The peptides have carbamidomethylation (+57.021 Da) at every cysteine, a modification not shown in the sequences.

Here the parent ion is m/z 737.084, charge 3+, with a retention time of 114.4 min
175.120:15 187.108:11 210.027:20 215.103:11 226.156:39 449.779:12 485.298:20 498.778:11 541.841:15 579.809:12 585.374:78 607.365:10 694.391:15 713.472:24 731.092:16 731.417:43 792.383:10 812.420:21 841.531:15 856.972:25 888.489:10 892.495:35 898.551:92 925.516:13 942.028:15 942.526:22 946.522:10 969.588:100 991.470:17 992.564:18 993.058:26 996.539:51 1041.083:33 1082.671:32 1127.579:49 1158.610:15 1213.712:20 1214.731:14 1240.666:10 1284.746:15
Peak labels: {"175.120": "y1 +R", "585.374": "y5", "713.472": "y6 +K", "841.531": "y7 +Q", "898.551": "y8 +G", "449.779": "y8²⁺", "969.588": "y9 +A", "485.298": "y9²⁺", "1082.671": "y10 +I", "541.841": "y10²⁺", "1213.712": "y11 +M", "607.365": "y11²⁺", "1284.746": "y12 +A", "856.972": "y16²⁺", "892.495": "y17²⁺ +A", "942.028": "y18²⁺ +V", "992.564": "y19²⁺ +T", "1041.083": "y20²⁺ +P", "694.391": "y20³⁺", "226.156": "b2 +KP", "812.420": "b8", "996.539": "b10 +LA", "498.778": "b10²⁺", "1127.579": "b11 +M", "1240.666": "b12 +I", "731.092": "parent-H2O³⁺", "731.417": "parent-NH3³⁺", "942.526": "y18²⁺ 13C", "993.058": "y19²⁺ 13C"}
Peptide call: KPTVAAEDLAMIAGQKPVITR
Chance of being right: 0.99
Theoretical neutral mass: 2208.2300 Da
Bond coverage: 15 of 20
Precursor neutral mass: 2208.230 Da

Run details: Protein cleavage by trypsin. Run on Q Exactive.